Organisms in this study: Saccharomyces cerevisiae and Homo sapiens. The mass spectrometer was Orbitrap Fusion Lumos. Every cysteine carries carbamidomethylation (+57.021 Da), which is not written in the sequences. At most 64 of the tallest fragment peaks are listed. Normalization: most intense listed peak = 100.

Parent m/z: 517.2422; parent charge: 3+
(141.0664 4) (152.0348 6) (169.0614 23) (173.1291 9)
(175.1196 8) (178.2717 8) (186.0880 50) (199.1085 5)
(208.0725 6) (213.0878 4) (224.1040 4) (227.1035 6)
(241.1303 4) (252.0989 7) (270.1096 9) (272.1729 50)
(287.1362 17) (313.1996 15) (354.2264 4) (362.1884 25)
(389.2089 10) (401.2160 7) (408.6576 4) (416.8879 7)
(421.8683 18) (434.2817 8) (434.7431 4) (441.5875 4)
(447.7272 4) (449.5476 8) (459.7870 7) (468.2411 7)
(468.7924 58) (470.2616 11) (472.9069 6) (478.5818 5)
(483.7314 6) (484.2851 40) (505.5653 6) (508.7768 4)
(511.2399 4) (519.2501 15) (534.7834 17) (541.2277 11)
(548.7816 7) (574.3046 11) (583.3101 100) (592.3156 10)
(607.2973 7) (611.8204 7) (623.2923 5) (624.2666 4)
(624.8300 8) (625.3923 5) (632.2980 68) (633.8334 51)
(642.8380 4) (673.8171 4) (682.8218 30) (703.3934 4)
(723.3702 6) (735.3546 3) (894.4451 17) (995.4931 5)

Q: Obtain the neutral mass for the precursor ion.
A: By the relation M = (m/z − 1.00728) × 3, M is 1548.705 Da.

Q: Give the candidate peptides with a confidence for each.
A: GQTPEAGADKRS(+79.97)PR, 0.99

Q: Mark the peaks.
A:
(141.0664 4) [none] (152.0348 6) [none] (169.0614 23) [b2-NH3] (173.1291 9) [none]
(175.1196 8) [y1] (178.2717 8) [none] (186.0880 50) [b2] (199.1085 5) [int(TP)]
(208.0725 6) [none] (213.0878 4) [none] (224.1040 4) [none] (227.1035 6) [int(PE)]
(241.1303 4) [none] (252.0989 7) [none] (270.1096 9) [b3-NH3] (272.1729 50) [y2]
(287.1362 17) [b3] (313.1996 15) [y5-H3PO4(2+)] (354.2264 4) [none] (362.1884 25) [y5(2+)]
(389.2089 10) [none] (401.2160 7) [none] (408.6576 4) [none] (416.8879 7) [none]
(421.8683 18) [y11(3+)] (434.2817 8) [none] (434.7431 4) [y8-H3PO4(2+)] (441.5875 4) [none]
(447.7272 4) [none] (449.5476 8) [none] (459.7870 7) [none] (468.2411 7) [none]
(468.7924 58) [none] (470.2616 11) [y9-H3PO4(2+)] (472.9069 6) [none] (478.5818 5) [none]
(483.7314 6) [y8(2+)] (484.2851 40) [none] (505.5653 6) [none] (508.7768 4) [none]
(511.2399 4) [p-H2O(3+)] (519.2501 15) [y9(2+)] (534.7834 17) [y10-H3PO4(2+)] (541.2277 11) [int(PEAGAD)]
(548.7816 7) [none] (574.3046 11) [none] (583.3101 100) [y11-H3PO4(2+)] (592.3156 10) [none]
(607.2973 7) [none] (611.8204 7) [none] (623.2923 5) [none] (624.2666 4) [b7-NH3]
(624.8300 8) [none] (625.3923 5) [y5-H3PO4] (632.2980 68) [y11(2+)] (633.8334 51) [y12-H3PO4(2+)]
(642.8380 4) [none] (673.8171 4) [y12-H2O(2+)] (682.8218 30) [y12(2+)] (703.3934 4) [none]
(723.3702 6) [y5] (735.3546 3) [none] (894.4451 17) [none] (995.4931 5) [none]